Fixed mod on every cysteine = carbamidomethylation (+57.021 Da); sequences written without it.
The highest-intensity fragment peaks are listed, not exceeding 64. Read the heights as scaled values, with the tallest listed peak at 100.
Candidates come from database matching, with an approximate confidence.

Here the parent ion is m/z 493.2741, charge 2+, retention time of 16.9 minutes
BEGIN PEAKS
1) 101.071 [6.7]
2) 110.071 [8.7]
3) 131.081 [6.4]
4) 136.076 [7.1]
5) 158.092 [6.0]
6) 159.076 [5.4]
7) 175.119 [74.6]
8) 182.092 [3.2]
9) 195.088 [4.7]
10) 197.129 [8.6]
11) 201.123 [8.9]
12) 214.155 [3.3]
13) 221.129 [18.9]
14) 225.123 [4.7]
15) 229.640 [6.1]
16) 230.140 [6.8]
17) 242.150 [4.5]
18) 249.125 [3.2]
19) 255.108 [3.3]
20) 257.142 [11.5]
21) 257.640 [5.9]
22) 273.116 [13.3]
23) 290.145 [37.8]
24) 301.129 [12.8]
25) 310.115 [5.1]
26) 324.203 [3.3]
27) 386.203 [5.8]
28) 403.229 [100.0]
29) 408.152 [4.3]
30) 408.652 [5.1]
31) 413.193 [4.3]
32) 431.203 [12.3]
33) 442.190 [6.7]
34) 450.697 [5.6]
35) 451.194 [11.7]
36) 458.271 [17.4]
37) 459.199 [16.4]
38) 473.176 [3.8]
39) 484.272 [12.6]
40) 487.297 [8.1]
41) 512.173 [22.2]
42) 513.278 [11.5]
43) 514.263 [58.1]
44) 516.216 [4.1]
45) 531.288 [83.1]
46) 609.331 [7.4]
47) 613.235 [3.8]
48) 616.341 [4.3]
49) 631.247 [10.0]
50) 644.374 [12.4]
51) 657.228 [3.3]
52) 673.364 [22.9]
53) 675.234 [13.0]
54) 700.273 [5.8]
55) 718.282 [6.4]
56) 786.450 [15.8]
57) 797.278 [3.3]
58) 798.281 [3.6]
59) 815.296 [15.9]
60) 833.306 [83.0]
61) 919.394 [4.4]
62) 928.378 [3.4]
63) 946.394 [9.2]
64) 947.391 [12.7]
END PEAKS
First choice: QALGELQAR
Estimated confidence: 99%
Mods: none; Molecular formula: C41H72N14O14; Intensity explained: 17%; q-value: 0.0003; Protein: FAD synthase (FLAD1, Q8NFF5); Location: 469-477; Precursor neutral mass: 984.534 Da; Residues the ladder does not order: Q1-A2, L6-A8
Assignments:
a1	101.071
y1-NH3	158.092
y1	175.119
b2-H2O	182.092
prec-H2O++	484.272
y4	487.297
y5	616.341
y6	673.364
y7	786.450

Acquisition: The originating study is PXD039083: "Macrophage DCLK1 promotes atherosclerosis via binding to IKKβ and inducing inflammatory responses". Organism(s): Homo sapiens. Recorded for this sample: strain: HEK293T; material: cell lysate immunoprecipitate; genotype: Flag-DCLK1 overexpression; extract: co-immunoprecipitation. Proteolysis was carried out with trypsin. Spectra were acquired by HCD fragmentation; the instrument was Q Exactive Plus.